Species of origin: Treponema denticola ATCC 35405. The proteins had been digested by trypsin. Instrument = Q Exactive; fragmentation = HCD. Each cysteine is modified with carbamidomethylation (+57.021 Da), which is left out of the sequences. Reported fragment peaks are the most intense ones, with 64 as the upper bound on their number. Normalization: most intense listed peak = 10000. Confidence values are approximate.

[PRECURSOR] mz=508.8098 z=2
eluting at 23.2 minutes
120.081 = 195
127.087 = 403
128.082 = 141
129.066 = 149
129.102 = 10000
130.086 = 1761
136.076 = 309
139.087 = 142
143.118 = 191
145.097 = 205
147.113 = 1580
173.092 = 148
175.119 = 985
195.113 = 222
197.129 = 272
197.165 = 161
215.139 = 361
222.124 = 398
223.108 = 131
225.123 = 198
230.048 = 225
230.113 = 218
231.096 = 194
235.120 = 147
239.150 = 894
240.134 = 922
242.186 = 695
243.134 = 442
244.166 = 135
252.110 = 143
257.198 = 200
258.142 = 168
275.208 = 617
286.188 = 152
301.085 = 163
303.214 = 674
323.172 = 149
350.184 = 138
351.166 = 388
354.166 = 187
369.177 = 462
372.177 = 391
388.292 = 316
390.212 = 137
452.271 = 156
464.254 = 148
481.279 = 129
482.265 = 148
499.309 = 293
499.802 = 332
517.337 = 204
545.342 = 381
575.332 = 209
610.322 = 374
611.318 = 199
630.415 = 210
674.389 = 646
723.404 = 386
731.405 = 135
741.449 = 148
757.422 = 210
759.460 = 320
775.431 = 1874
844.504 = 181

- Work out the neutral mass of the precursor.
  Using (m/z − 1.00728) × 2, the mass is 1015.605 Da.

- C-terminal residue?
  R (arginine).

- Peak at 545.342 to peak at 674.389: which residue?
  The observed gap, 129.047, agrees with the residue mass of glutamate (E), 129.043.

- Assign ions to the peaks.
  175.119: y1 +R, 303.214: y2 +K, 545.342: y4 +LE, 674.389: y5 +E, 775.431: y6 +T, 452.271: y7 2+ +K, 242.186: b2 +LK, 286.188: y2-NH3, 757.422: y6-H2O, 499.802: precursor-H2O 2+

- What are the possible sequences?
  LKTELEKR [good]
Further peaks fit a co-eluting peptide: QKELELKK, 2+, precursor 508.31. Ions: 147.113: y1, 275.208: y2, 388.292: y3, 517.337: y4, 630.415: y5, 759.460: y6